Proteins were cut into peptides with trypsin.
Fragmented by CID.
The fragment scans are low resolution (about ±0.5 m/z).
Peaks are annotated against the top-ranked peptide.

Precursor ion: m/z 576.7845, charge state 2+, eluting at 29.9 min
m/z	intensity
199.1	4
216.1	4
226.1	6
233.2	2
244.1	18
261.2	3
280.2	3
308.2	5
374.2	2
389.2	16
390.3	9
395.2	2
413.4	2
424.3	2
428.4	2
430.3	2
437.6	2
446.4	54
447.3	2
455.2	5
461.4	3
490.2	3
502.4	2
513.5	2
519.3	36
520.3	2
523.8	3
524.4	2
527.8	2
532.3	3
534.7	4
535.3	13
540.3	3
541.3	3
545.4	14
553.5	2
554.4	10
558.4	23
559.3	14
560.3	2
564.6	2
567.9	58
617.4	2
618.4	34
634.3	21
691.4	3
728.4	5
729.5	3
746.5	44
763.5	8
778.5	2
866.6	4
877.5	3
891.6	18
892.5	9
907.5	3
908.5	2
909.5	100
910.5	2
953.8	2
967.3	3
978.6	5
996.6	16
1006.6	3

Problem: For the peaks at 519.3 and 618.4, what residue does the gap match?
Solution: The spacing of 99.1 matches valine (V), whose residue mass is 99.1.

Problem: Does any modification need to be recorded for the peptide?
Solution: Yes. To report: carbamidomethylation on the N-terminus.

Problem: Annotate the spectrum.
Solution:
m/z 216.1: a2
m/z 226.1: b2-18
m/z 244.1: b2
m/z 389.2: b3-18
m/z 390.3: y3
m/z 446.4: y7-18^2+
m/z 519.3: y4
m/z 520.3: y4 isotope
m/z 535.3: b4
m/z 567.9: p-18^2+
m/z 618.4: y5
m/z 634.3: b5
m/z 728.4: y6-18
m/z 746.5: y6
m/z 763.5: b6
m/z 877.5: b7
m/z 891.6: y7-18
m/z 909.5: y7
m/z 910.5: y7 isotope
m/z 996.6: y8

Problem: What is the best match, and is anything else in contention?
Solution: (+57.02)-VSYQVENTR
Confidence: good
Competing matches: none close

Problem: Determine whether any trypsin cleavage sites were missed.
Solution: No, none.